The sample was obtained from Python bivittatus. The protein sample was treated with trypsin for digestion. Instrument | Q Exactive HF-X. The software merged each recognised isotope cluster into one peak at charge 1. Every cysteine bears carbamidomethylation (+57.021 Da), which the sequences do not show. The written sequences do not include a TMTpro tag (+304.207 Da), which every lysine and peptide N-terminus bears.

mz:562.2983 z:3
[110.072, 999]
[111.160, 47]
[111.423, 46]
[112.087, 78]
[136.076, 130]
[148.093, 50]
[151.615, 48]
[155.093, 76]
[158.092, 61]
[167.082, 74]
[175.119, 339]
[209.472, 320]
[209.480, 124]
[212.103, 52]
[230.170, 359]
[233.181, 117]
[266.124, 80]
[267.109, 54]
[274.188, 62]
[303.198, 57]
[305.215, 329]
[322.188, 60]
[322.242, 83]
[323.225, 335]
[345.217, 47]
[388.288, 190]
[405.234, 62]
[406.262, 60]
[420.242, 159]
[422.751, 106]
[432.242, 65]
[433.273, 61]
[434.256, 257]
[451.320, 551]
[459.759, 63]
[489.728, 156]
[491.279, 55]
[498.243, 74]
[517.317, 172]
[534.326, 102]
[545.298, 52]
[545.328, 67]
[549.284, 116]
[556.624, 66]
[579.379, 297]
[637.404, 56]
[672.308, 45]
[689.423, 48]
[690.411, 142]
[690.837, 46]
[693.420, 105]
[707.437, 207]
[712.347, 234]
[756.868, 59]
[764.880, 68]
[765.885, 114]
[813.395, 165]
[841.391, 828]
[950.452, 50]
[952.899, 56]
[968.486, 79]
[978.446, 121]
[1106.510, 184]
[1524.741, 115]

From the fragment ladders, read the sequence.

Precursor m/z 562.2983, charge 3+, neutral mass 1683.873 Da.

y series | from C-terminus | start H2O + H+ (19.018):
y1 451.320: +432.302 = K(+304.21)
y2 579.379: +128.059 = Q
y3 707.437: +128.058 = Q
Interval from the last y ion to the full peptide (MH+): 977.44 = a gap of unknown composition

Reading the b ions from the N-terminus, with a proton (1.007) as the start:
b1 420.242: +419.235 = D with the terminal +304.21
b2 549.284: +129.042 = E
b3 712.347: +163.063 = Y
b4 841.391: +129.044 = E
b5 978.446: +137.055 = H
b6 1106.510: +128.064 = Q
Final b -> MH+ less water: 560.36 = a mass that would fit K(+304.21) + Q

The peptide comes out as DEYEHQQK, calculated mass 1683.871 Da.

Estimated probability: 99%
Ions assigned: Imm-H = 110.072, b(4) = 841.391, y(1) = 451.320, cleaved tag = 305.215, y(2) = 579.379, b(3) = 712.347, y(3) = 707.437, b(6) = 1106.510, a(4) = 813.395, b(1) = 420.242, b(5)^2+ = 489.728, y(3)-17 = 690.411, Imm-Y = 136.076, b(5) = 978.446, b(2) = 549.284, y(4)^2+ = 422.751, internal-HQ = 266.124, precursor-17^3+ = 556.624, internal-EH = 267.109, a(5) = 950.452, y(3)-18 = 689.423